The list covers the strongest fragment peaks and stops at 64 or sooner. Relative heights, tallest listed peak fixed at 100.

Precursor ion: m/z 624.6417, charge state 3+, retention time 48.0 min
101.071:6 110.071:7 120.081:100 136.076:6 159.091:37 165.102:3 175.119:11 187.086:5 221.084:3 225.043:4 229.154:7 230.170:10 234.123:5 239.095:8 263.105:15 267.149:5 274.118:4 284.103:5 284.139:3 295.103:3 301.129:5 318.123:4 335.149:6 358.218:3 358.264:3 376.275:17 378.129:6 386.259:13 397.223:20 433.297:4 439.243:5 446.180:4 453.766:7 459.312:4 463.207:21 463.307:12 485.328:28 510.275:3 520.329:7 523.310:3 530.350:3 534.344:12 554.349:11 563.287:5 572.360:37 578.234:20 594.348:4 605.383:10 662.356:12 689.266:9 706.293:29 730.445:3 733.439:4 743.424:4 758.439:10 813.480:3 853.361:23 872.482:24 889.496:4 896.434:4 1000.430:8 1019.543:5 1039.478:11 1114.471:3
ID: [TMT6plex]-GVVSWNFFQDQC[Carbamidomethyl]R (secure)
Formula: C81[13C]4H123N22[15N]O23S
Precursor mass error: +2.4 ppm
Backbone bonds with an ion: 11 of 12
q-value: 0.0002
Organism: Oceanidesulfovibrio marinus
Observed mass: 1870.903 Da
Order taken from the database: G1-V2
Assigned peaks:
- Imm-Q, 101.07
- Imm-F, 120.08
- Imm-W, 159.09
- y1, 175.12
- intact tag, 230.17
- int SW, 274.12
- int WN, 301.13
- y2-NH3, 318.12
- y2, 335.15
- a2, 358.26
- b2, 386.26
- y3-NH3, 446.18
- y3, 463.21
- b3, 485.33
- b4-H2O, 554.35
- b4, 572.36
- y4, 578.23
- y5-NH3, 689.27
- y5, 706.29
- a5, 730.45
- b5, 758.44
- y6, 853.36
- b6, 872.48
- y7, 1000.43
- b7, 1019.54
- y8, 1114.47

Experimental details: Organism of origin: Oceanidesulfovibrio marinus. Recorded for this sample: run type: fraction series; strain: CS1; material: cells. Protease used: trypsin. Mass spectrometer Q Exactive Plus, fragmentation HCD.